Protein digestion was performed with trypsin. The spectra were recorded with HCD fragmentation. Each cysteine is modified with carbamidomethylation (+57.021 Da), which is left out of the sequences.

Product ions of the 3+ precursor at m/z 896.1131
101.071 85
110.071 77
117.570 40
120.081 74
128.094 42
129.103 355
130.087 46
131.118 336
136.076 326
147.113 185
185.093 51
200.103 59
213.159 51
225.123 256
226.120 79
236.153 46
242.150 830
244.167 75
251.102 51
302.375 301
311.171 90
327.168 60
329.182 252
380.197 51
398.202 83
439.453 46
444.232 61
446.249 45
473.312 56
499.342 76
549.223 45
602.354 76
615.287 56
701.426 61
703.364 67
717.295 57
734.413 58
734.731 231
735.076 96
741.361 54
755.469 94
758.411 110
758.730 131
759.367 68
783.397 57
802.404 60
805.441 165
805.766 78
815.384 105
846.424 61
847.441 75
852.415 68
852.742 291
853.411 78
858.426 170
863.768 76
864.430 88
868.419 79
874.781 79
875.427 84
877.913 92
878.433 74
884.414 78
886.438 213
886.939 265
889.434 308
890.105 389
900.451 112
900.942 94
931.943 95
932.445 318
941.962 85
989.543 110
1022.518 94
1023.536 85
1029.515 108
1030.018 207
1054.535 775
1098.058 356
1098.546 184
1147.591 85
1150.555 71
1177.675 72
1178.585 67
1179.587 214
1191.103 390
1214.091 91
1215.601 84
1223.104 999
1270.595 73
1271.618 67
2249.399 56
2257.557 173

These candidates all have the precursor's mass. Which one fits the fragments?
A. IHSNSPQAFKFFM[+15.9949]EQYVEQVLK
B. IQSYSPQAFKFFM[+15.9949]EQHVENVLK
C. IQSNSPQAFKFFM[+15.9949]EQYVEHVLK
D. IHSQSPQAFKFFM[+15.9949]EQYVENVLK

Candidate B. Tally of matched b and y ions: 4 for A, 14 for B, 7 for C and 7 for D.

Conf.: firm
Matched peaks: 101.071 -> imm(Q); 110.071 -> imm(H); 120.081 -> imm(F); 129.103 -> y(1)-H2O; 130.087 -> y(1)-NH3; 136.076 -> imm(Y); 147.113 -> y(1); 225.123 -> b(2)-NH3; 242.150 -> b(2); 311.171 -> b(3)-H2O; 329.182 -> b(3); 473.312 -> y(4); 602.354 -> y(5); 701.426 -> y(6); 858.426 -> y(21)³⁺; 874.781 -> precursor-CH4SO³⁺; 875.427 -> b(8); 890.105 -> precursor-H2O³⁺; 941.962 -> y(15)²⁺; 1054.535 -> y(17)²⁺; 1098.058 -> y(18)²⁺; 1147.591 -> y(19)-CH4SO²⁺; 1179.587 -> y(19)²⁺; 1191.103 -> y(20)-CH4SO²⁺; 1214.091 -> b(20)²⁺; 1223.104 -> y(20)²⁺; 1270.595 -> b(21)²⁺